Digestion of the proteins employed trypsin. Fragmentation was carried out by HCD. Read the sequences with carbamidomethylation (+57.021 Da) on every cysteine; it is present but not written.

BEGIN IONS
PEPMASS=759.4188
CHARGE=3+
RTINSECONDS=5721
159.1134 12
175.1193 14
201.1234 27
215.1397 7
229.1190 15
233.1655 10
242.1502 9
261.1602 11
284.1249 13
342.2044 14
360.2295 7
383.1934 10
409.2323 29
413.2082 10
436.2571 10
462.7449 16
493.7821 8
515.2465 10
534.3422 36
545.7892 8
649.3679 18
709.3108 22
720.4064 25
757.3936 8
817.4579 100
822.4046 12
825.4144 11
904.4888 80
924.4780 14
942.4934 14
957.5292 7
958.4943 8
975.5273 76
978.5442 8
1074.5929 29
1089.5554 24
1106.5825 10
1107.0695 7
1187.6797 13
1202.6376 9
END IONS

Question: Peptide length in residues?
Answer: The peptide has 22 residues.

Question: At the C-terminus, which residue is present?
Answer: R = arginine.

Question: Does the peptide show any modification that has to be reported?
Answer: No.

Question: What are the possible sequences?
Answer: LSGADALQSVFLVASPADVFLR
Match confidence: high

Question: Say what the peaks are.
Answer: [(175.1193, "y1+"), (534.3422, "y4+"), (649.3679, "y5+"), (720.4064, "y6+"), (817.4579, "y7+"), (409.2323, "y7++"), (904.4888, "y8+"), (975.5273, "y9+"), (1074.5929, "y10+"), (1187.6797, "y11+"), (201.1234, "b2+"), (515.2465, "b6+"), (942.4934, "b10+"), (1089.5554, "b11+"), (1202.6376, "b12+"), (958.4943, "y9-NH3+"), (825.4144, "b9-H2O+"), (924.4780, "b10-H2O+"), (233.1655, "FL-CO internal"), (242.1502, "LQ internal"), (261.1602, "FL internal"), (284.1249, "PAD internal"), (360.2295, "VFL internal"), (383.1934, "PADV internal")]